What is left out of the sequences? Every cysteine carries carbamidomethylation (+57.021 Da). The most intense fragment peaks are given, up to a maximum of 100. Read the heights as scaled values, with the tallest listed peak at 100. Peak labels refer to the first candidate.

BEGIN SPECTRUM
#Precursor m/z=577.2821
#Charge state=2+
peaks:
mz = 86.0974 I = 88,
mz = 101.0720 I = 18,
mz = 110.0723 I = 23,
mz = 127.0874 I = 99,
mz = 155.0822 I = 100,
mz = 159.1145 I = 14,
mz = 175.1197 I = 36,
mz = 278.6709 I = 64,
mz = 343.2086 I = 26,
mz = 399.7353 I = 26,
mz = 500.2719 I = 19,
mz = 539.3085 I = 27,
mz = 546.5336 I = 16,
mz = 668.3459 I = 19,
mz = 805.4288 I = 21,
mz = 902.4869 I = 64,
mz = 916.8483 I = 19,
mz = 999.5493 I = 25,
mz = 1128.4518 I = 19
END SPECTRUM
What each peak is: no ion series assigned
Possible sequences: none found

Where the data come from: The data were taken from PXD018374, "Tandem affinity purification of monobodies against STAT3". This sample is of Homo sapiens origin. MS instrument: Q Exactive.